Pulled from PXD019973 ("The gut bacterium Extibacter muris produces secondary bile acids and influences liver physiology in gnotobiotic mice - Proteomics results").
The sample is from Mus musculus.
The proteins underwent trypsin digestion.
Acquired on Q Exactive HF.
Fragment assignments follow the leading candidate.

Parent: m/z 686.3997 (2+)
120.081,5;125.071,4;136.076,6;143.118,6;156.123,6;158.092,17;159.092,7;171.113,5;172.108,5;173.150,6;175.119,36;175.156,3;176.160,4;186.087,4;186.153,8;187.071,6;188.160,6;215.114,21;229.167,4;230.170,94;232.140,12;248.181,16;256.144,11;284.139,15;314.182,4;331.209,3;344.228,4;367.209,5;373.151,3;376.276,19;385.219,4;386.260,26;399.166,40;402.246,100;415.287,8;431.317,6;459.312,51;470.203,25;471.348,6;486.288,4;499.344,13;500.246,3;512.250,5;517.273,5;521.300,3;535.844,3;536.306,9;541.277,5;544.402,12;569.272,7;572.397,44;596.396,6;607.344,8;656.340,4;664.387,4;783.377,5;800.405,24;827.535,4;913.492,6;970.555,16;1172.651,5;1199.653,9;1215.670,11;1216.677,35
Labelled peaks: 175.119 = y1 +R | 232.140 = y2 +G | 331.209 = y3 +V | 402.246 = y4 +A | 517.273 = y5 +D | 800.405 = y7 +PW | 913.492 = y8 +L | 459.312 = b2 +TK(tmt) | 572.397 = b3 +L | 970.555 = b6 +PWD | 521.300 = b7++ +A | 158.092 = y1-NH3 | 215.114 = y2-NH3 | 314.182 = y3-NH3 | 385.219 = y4-NH3 | 500.246 = y5-NH3 | 783.377 = y7-NH3 | 431.317 = a2 | 544.402 = a3 | 143.118 = int(AV-CO) | 171.113 = int(AV) | 187.071 = int(DA) | 256.144 = int(PW-CO) | 284.139 = int(PW) | 373.151 = int(WDA) | 399.166 = int(PWD) | 470.203 = int(PWDA) | 471.348 = int(K(tmt)L) | 512.250 = int(LPWD) | 569.272 = int(PWDAV) | 159.092 = immonium W | 230.170 = cleaved tag
Sequences that fit: {"TK(tmt)LPWDAVGR": 0.99}
PTMs: a TMT 6/10/11-plex tag on K2
Molecular formula: C60[13C]4H103N16[15N]O16
Backbone bonds with an ion: 7 of 9
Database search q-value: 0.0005
Source protein: Hydroxymethylglutaryl-CoA synthase, mitochondrial (Hmgcs2, P54869)
Residues: 117-126
Species: Mus musculus
Order taken from the database: T1-K2, P4-W5